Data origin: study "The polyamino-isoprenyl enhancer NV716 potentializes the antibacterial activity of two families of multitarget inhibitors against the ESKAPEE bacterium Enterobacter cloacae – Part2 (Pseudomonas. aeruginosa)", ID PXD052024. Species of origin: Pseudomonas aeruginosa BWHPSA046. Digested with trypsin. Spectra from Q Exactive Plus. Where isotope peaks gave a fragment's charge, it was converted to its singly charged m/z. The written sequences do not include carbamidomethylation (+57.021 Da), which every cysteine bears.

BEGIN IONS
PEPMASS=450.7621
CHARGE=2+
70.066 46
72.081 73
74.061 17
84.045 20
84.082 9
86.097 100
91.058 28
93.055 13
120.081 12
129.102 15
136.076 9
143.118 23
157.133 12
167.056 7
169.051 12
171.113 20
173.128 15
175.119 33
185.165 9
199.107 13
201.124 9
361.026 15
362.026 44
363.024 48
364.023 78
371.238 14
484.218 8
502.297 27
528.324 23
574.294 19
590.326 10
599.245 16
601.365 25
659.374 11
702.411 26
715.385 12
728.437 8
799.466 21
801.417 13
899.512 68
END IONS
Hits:
  TPTVIVDR 99%
Mods: none; Formula: C39H69N11O13; Monoisotopic mass: 899.5076 Da; Mass error: +2.2 ppm; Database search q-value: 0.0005; Neutral mass: 899.510 Da; Residues the ladder does not order: I5-D7
Fragment assignments:
- 70.066: P immonium
- 72.081: V immonium
- 74.061: a1
- 86.097: L/I immonium
- 171.113: a2
- 173.128: int(TV-CO)
- 175.119: y1
- 199.107: b2
- 201.124: int(TV)
- 502.297: y4
- 601.365: y5
- 702.411: y6
- 799.466: y7